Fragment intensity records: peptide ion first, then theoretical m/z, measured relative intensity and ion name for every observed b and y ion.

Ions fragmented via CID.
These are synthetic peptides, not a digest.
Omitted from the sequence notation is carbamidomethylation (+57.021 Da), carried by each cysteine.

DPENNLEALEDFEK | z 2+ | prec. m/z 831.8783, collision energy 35
276.155	3	y2
342.130	7	b3
423.224	13	y3
426.211	1	y7++
456.173	8	b4
538.251	33	y4
547.274	1	y9++
570.215	13	b5
661.317	1	y11++
667.293	63	y5
683.299	41	b6
725.838	5	y12++
774.365	21	y13++
780.377	44	y6
812.342	34	b7
851.415	88	y7
883.379	19	b8
980.457	100	y8
996.463	32	b9
1093.541	43	y9
1125.506	22	b10
1207.584	30	y10
1240.533	10	b11
1321.627	39	y11
1387.601	5	b12
1450.670	6	y12
1516.644	10	b13

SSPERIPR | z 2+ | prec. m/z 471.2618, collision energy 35
175.071	23	b2
175.119	23	y1
271.182	91	y4++
272.124	38	b3
272.172	38	y2
279.138	1	b5++
335.680	2	b6++
335.703	2	y5++
384.206	100	b7++
384.230	100	y6++
385.256	25	y3
401.167	2	b4
427.746	21	y7++
541.357	7	y4
557.268	21	b5
670.352	27	b6
670.399	27	y5
767.405	22	b7
767.452	22	y6
854.484	1	y7

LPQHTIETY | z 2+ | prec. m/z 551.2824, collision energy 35
182.081	36	y1
211.144	2	b2
238.634	1	b4++
283.129	65	y2
289.158	1	b5++
339.203	2	b3
345.700	1	b6++
382.185	2	y6++
410.222	12	b7++
412.171	12	y3
460.745	76	b8++
476.262	15	b4
494.740	34	y8++
525.255	4	y4
577.309	15	b5
626.303	3	y5
690.393	54	b6
763.362	4	y6
819.436	100	b7
891.421	3	y7
920.484	49	b8
988.473	4	y8

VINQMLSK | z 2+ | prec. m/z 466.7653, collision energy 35
147.113	2	y1
213.160	19	b2
234.145	7	y2
327.203	3	b3
347.229	3	y3
360.689	3	y6++
417.231	4	y7++
455.261	2	b4
478.269	4	y4
586.302	3	b5
606.328	6	y5
699.386	7	b6
720.371	100	y6
786.418	2	b7
833.455	4	y7

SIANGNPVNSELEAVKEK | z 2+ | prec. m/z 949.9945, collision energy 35
272.160	1	b3
276.155	2	y2
386.203	4	b4
404.250	15	y3
443.225	2	b5
503.319	6	y4
516.782	1	y9++
557.268	5	b6
574.356	13	y5
623.338	1	y11++
654.321	1	b7
671.864	9	y12++
703.398	10	y6
728.886	7	y13++
753.389	3	b8
757.396	12	y14++
812.420	1	b16++
814.418	22	y15++
816.483	11	y7
849.936	58	y16++
867.432	5	b9
876.942	3	b17++
906.479	4	y17++
945.525	1	y8
954.464	1	b10
1032.557	19	y9
1083.506	2	b11
1146.600	27	y10
1196.591	7	b12
1245.668	6	y11
1325.633	12	b13
1342.721	100	y12
1396.670	2	b14
1456.764	7	y13
1495.739	6	b15
1513.786	7	y14
1623.834	1	b16
1627.829	2	y15
1698.866	2	y16
1752.876	1	b17

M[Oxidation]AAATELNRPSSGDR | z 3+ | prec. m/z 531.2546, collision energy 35
174.087	1	y3++
175.119	1	y1
219.080	14	b2
261.119	1	y5++
290.117	9	b3
290.146	9	y2
309.646	1	y6++
347.167	1	y3
361.154	4	b4
387.696	2	y7++
434.199	1	y4
444.718	5	y8++
462.202	1	b5
487.740	3	b9++
501.260	12	y9++
521.231	1	y5
565.781	15	y10++
579.782	1	b11++
591.244	1	b6
616.305	42	y11++
618.284	4	y6
623.298	1	b12++
651.809	90	b13++
651.823	90	y12++
687.342	100	y13++
704.328	1	b7
709.322	2	b14++
722.861	15	y14++
774.385	1	y7
818.371	2	b8
888.428	1	y8
974.472	1	b9

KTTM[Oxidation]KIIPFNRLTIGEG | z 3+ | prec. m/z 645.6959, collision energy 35
205.082	2	y2
230.150	2	b2
262.103	8	y3
303.668	1	b5++
331.198	1	b3
360.210	8	b6++
373.214	1	y7++
375.187	13	y4
416.752	41	b7++
430.235	1	y8++
465.278	6	b8++
476.235	6	y5
478.233	4	b4
538.812	13	b9++
552.296	100	y10++
589.319	40	y6
606.328	10	b5
608.838	50	y11++
665.380	3	y12++
719.412	11	b6
729.427	7	y13++
730.426	19	b12++
745.420	9	y7
780.950	38	b13++
802.945	4	y14++
832.496	44	b7
853.469	16	y15++
859.463	15	y8
866.003	42	b15++
929.549	1	b8
930.524	10	b16++
1006.532	8	y9
1076.617	1	b9
1103.584	55	y10
1216.668	3	y11
1329.753	1	y12
1459.845	1	b12
1560.893	1	b13
1604.883	1	y14

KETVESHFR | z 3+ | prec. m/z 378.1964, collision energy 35
175.119	6	y1
180.100	1	b3++
230.127	17	y3++
258.145	2	b2
273.643	100	y4++
294.155	2	b5++
322.187	22	y2
338.164	5	y5++
359.193	1	b3
387.698	6	y6++
406.201	3	b7++
438.222	25	y7++
458.261	5	b4
459.246	11	y3
502.743	55	y8++
546.278	14	y4
587.304	12	b5
674.336	1	b6
675.321	8	y5
774.389	2	y6
875.437	1	y7

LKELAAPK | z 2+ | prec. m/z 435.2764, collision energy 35
147.113	1	y1
242.186	19	b2
244.166	14	y2
250.166	1	y5++
278.179	1	b5++
315.203	7	y3
362.224	1	b7++
371.229	9	b3
378.734	23	y7++
386.240	8	y4
484.313	4	b4
499.324	16	y5
555.350	6	b5
626.387	15	b6
628.366	100	y6
723.440	2	b7
756.461	4	y7

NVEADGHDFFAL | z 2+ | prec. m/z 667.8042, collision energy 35
203.139	4	y2
214.119	2	b2
343.161	3	b3
350.207	3	y3
362.156	1	b7++
375.184	1	y6++
414.198	1	b4
461.209	1	y8++
493.204	1	b9++
497.276	1	y4
529.225	3	b5
561.249	8	y10++
566.738	16	b10++
586.247	1	b6
602.257	100	b11++
610.783	4	y11++
612.303	1	y5
723.306	1	b7
749.362	1	y6
806.383	3	y7
838.333	1	b8
921.410	3	y8
985.401	14	b9
992.447	6	y9
1121.490	13	y10
1132.469	28	b10
1203.506	10	b11
1220.558	1	y11

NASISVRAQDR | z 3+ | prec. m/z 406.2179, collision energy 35
175.119	6	y1
186.087	19	b2
245.124	1	y4++
273.119	4	b3
290.146	1	y2
323.175	4	y5++
364.706	2	b7++
372.709	5	y6++
386.203	5	b4
400.225	45	b8++
416.225	20	y7++
418.204	2	y3
472.767	32	y8++
473.235	23	b5
489.242	3	y4
516.283	100	y9++
521.767	3	b10++
551.802	17	y10++
572.304	1	b6
645.343	1	y5
799.442	1	b8
831.443	1	y7
944.527	1	y8

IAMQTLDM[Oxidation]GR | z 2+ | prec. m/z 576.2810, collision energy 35
175.119	2	y1
185.128	5	b2
232.140	6	y2
304.147	4	y5++
316.169	6	b3
379.176	14	y3
418.700	5	y7++
444.228	14	b4
484.220	100	y8++
494.203	49	y4
519.739	12	y9++
545.275	16	b5
607.287	35	y5
658.359	15	b6
708.334	76	y6
773.386	8	b7
836.393	32	y7
920.422	4	b8
967.434	23	y8
977.443	3	b9
1038.471	7	y9